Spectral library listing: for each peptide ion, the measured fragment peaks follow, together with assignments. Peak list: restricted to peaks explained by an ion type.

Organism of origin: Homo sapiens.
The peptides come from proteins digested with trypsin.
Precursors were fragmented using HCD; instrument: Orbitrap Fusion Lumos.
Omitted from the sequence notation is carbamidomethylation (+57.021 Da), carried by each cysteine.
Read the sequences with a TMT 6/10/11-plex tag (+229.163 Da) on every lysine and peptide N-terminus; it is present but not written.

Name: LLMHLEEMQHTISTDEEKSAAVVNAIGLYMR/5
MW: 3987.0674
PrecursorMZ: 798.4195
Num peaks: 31
110.071 29 immonium H
136.075 10 immonium Y
175.119 16 y1
230.170 15 tag ion
362.723 20 b4 2+
372.178 11 int. LEE
419.265 11 b5 2+
456.336 11 b2
469.224 13 y3
483.784 13 b6 2+
531.610 16 b11 3+
548.306 25 b7 2+
582.303 10 y4
587.379 26 b3
613.827 11 b8 2+
639.328 100 y5
670.342 10 b15 3+
677.856 21 b9 2+
746.383 20 b10 2+
752.412 53 y6
787.905 20 b11-H2O 2+
823.448 28 y7
853.454 10 b12 2+
904.460 10 b19 3+
928.143 19 b20 3+
937.488 50 y8
951.820 48 b21 3+
984.844 36 b22 3+
1036.559 20 y9
1055.882 15 b24 3+
1142.088 14 y19 2+
Match probability: 99%

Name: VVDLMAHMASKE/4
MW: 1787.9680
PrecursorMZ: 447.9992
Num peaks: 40
110.071 38 immonium H
148.060 11 y1
181.108 6 int. AH-CO
209.103 21 int. AH
230.171 56 tag ion
241.112 2 int. HM-CO
269.107 9 int. HM
301.244 16 a1
329.240 43 b1
340.145 28 int. MAH
400.313 3 a2
411.182 2 int. AHMA
428.308 26 b2
445.299 4 int. SK
453.229 2 int. LMAH
457.243 3 y6-H2O 2+
466.248 15 y6 2+
471.184 3 int. MAHM
489.275 2 b7-H2O 2+
498.284 6 b7 2+
501.767 5 y7 2+
505.320 14 y2
516.336 5 int. ASK
543.335 100 b3
567.287 4 y8 2+
574.341 2 y3-H2O
592.352 20 y3
599.320 1 b9 2+
628.424 2 a4
645.378 4 y4-H2O
647.375 6 int. MASK
656.419 20 b4
663.389 39 y4
769.451 2 b5-H2O
776.417 3 y5-H2O
787.459 10 b5
794.429 39 y5
840.486 4 b6-H2O
858.496 17 b6
931.486 2 y6
Match probability: 99%